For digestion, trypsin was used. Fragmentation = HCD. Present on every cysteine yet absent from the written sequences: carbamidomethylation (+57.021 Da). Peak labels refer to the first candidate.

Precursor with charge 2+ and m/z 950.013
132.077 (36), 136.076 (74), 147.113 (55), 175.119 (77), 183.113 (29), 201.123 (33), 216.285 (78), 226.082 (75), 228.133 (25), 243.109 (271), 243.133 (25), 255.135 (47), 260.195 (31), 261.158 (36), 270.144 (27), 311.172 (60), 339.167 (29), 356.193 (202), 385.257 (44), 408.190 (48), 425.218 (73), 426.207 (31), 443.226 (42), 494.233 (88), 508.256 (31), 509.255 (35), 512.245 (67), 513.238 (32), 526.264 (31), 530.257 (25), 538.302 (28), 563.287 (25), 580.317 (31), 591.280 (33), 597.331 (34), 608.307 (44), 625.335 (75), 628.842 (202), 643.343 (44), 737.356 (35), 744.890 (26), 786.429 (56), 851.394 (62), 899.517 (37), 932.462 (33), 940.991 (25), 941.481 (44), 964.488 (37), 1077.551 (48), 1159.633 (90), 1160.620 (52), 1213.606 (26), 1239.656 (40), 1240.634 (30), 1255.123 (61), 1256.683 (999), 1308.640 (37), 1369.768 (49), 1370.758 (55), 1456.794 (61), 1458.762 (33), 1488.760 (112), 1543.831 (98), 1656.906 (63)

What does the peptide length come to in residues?
It has 16 residues.

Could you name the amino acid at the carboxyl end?
R = arginine.

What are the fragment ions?
mz,ion
175.119,y1
385.257,y3
786.429,y6
899.517,y7
1159.633,y9
580.317,y9^2
1256.683,y10
628.842,y10^2
1369.768,y11
1456.794,y12
1543.831,y13
1656.906,y14
243.109,b2
356.193,b3
443.226,b4
530.257,b5
643.343,b6
1239.656,y10-NH3
226.082,b2-NH3
339.167,b3-NH3
425.218,b4-H2O
512.245,b5-H2O
513.238,b5-NH3
625.335,b6-H2O
183.113,internal-LS-H2O
201.123,internal-LS
136.076,immonium Y

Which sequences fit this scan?
#1 NQLSSLPPYICQLPLR (99%)

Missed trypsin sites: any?
No site was missed.

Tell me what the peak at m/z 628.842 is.
The annotation at m/z 628.842 is y10^2, which stands for the last 10 residues (PPYICQLPLR), charge 2+.